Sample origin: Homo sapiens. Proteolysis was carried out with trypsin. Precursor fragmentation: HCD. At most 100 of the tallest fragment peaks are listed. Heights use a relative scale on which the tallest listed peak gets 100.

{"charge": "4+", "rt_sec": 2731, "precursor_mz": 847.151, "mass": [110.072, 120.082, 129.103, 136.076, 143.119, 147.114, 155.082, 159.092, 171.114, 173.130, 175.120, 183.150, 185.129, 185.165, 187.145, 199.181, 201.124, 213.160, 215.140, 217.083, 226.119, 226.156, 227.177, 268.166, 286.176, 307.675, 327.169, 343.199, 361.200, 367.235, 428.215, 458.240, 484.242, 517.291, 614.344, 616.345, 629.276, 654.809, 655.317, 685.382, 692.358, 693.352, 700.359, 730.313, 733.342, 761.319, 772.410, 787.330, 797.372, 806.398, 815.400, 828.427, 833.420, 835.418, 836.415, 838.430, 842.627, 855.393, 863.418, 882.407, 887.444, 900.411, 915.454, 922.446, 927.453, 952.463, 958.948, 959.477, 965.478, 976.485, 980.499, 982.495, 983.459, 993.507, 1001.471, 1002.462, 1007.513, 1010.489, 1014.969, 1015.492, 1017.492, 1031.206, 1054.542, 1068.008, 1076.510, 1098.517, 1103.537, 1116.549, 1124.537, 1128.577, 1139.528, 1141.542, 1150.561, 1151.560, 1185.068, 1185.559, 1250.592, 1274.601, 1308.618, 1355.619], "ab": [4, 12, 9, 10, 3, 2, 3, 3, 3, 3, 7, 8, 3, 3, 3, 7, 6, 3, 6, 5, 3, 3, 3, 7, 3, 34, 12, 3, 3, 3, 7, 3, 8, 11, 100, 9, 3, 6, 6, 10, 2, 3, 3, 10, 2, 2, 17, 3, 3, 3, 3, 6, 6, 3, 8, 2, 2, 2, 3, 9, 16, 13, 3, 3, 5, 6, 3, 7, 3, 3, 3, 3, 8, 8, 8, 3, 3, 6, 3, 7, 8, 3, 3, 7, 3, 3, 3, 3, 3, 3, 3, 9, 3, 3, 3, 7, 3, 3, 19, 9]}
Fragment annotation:
y1 +R 175.12
y2 +W 361.20
y4 +GV 517.29
y5 +P 614.34
y5++ 307.68
y6 +A 685.38
y6++ 343.20
y7 +S 772.41
y8 +D 887.44
y11 +FSE 1250.59
b5 484.24
b7 +MD 730.31
b8 +G 787.33
b9 +L 900.41
b10 +T 1001.47
b18++ 927.45
b24++ 1185.56
y21-NH3++ 1076.51
b9-H2O 882.41
b10-H2O 983.46
b14-H2O 1355.62
a2 171.11
internal PG 155.08
internal VL-CO 185.17
internal LT-CO 187.15
internal VL 213.16
internal LT 215.14
internal TN[+0.9840] 217.08
internal PAG 226.12
Imm-H 110.07
Imm-F 120.08
Imm-W 159.09
Proposed peptide: TPDGLMDGLTTN[+0.9840]GVLVMHPAGGFSEDSAPGVWR
Confidence: very likely, 90%
Chemical formula: C147H225N39O49S2 | Calculated mass: 3384.5755 Da | Backbone bonds with an ion: 15 of 32 | Source protein: E3 ubiquitin-protein ligase pellino homolog 3 (PELI3, Q8N2H9) | Location: 225-257 | Species: Homo sapiens | Neutral mass: 3384.575 Da | Stretches of unproven order: T1-L5, M6-D7, T11-H18, P19-G22, F23-S24, G30-V31